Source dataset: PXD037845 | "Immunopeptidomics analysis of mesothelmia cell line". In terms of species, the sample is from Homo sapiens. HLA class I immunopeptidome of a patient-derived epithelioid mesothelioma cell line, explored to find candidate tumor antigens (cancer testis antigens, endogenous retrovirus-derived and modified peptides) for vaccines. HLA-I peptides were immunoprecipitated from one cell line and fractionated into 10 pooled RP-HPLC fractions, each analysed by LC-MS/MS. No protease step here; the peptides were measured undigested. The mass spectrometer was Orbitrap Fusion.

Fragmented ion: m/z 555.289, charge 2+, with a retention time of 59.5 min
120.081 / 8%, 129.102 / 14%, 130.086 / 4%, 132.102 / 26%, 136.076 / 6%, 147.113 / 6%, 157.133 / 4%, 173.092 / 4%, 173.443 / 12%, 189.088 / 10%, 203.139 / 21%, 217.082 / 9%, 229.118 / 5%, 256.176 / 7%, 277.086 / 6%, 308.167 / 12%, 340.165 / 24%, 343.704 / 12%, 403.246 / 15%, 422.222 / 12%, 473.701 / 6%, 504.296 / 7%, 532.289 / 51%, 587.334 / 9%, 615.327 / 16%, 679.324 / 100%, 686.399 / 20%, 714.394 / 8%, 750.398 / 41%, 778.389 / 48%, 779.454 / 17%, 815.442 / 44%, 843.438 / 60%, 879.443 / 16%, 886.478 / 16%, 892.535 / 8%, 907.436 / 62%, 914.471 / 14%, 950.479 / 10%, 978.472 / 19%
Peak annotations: {"132.102": "y(1) +L", "203.139": "y(2) +A", "256.176": "b(2) +RV", "403.246": "b(3) +F", "532.289": "b(4) +E", "679.324": "b(5) +M[Oxidation]", "340.165": "b(5)++", "778.389": "b(6) +V", "907.436": "b(7) +E", "978.472": "b(8) +A", "615.327": "b(5)-CH4SO", "714.394": "b(6)-CH4SO", "843.438": "b(7)-CH4SO", "914.471": "b(8)-CH4SO", "504.296": "a(4)", "750.398": "a(6)", "879.443": "a(7)", "950.479": "a(8)", "229.118": "int. VE", "277.086": "int. EM[Oxidation]", "120.081": "imm F"}
Potential peptides:
- RVFEM[Oxidation]VEAL (prob. 99%)
Elemental formula: C49H80N12O15S
Calculated mass: 1108.5587 Da
Bond coverage: 7 of 8
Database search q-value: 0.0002
Protein: LLGL scribble cell polarity complex component 2 (LLGL2, Q6P1M3)
Location: 186-194